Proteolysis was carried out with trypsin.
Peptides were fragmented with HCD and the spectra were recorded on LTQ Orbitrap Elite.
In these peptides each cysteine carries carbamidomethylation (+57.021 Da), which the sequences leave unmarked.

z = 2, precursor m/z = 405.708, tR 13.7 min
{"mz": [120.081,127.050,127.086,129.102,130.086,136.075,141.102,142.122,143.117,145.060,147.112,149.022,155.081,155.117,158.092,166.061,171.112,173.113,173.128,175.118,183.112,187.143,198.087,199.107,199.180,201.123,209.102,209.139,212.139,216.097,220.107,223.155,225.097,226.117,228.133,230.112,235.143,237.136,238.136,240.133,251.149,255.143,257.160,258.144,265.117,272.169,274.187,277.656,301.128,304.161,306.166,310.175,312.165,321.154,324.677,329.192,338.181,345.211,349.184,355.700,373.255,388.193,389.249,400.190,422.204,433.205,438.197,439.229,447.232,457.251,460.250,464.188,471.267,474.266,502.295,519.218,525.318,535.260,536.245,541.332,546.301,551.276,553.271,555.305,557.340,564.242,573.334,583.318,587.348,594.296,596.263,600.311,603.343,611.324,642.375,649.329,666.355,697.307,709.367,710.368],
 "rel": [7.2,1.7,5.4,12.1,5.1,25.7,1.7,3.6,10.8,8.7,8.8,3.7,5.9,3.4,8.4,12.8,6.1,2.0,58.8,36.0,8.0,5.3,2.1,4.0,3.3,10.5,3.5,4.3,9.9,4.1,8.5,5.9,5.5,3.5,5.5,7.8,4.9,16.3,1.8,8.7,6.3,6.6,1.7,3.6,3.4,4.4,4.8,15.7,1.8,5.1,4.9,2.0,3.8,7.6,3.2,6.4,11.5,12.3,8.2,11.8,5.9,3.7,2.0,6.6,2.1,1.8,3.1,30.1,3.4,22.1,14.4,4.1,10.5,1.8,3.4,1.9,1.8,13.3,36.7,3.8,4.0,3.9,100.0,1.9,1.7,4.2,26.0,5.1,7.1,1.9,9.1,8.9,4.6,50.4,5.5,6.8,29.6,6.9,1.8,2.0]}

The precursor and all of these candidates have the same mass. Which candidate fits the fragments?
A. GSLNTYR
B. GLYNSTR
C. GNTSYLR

A fits best.

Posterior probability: 98%
Labelled peaks:
553.271,y4
536.245,y4-NH3
175.118,y1
439.229,y3
666.355,y5
136.075,imm Y
535.260,y4-H2O
338.181,y2
145.060,b2
240.133,b3-H2O
158.092,y1-NH3
321.154,y2-NH3
649.329,y5-NH3
258.144,b3
324.677,y5-H2O^2
422.204,y3-NH3
127.050,b2-H2O